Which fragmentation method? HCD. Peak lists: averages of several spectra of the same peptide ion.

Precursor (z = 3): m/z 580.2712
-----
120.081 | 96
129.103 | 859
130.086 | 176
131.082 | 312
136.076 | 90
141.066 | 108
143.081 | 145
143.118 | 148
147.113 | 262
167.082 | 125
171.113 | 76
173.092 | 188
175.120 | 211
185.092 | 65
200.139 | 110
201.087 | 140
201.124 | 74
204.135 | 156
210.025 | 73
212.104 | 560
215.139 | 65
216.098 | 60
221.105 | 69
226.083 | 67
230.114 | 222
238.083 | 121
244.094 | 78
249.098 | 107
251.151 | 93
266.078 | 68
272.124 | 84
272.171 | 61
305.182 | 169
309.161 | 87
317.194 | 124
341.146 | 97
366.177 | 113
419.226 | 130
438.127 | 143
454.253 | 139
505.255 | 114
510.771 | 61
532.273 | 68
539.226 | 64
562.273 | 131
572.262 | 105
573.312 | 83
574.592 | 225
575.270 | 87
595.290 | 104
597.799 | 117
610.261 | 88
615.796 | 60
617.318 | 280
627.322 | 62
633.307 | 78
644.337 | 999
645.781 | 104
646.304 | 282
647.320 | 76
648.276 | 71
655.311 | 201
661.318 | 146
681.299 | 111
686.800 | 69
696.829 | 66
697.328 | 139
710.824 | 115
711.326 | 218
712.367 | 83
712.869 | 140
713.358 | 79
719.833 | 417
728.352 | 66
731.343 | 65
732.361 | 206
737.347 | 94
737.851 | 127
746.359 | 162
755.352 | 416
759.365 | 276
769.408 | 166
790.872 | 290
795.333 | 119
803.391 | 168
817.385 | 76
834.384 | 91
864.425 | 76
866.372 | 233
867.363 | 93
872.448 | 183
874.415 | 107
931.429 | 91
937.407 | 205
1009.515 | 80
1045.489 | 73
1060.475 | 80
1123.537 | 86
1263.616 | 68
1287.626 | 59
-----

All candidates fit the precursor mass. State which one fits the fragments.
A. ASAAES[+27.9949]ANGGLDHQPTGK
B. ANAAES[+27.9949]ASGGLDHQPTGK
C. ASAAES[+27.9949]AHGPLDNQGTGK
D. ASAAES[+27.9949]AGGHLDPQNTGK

D, namely ASAAES[+27.9949]AGGHLDPQNTGK. For the b and y ions, the match counts are 14 for A, 6 for B, 12 for C and 18 for D.

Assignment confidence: secure
Peak annotations: y1 147.113, y2 204.135, y3 305.182, y4 419.226, y6 644.337, y7 759.365, y8 872.448, y9 1009.515, y9(2+) 505.255, y11(2+) 562.273, y12(2+) 597.799, y13(2+) 655.311, y14(2+) 719.833, y15(2+) 755.352, y16(2+) 790.872, y17(2+) 834.384, b3 230.114, b10 867.363, y1-18 129.103, y1-17 130.086, y13-18(2+) 646.304, y14-18(2+) 710.824, y14-17(2+) 711.326, b2-18 141.066, b3-18 212.104, a2 131.082, prec-17(3+) 574.592, int. AA 143.081, int. AE-28 173.092, int. AE 201.087, int. NT 216.098, int. S[+27.9949]AG-18 226.083, int. S[+27.9949]AG 244.094, int. HL 251.151, int. AAE 272.124, int. DPQ 341.146, int. HLD 366.177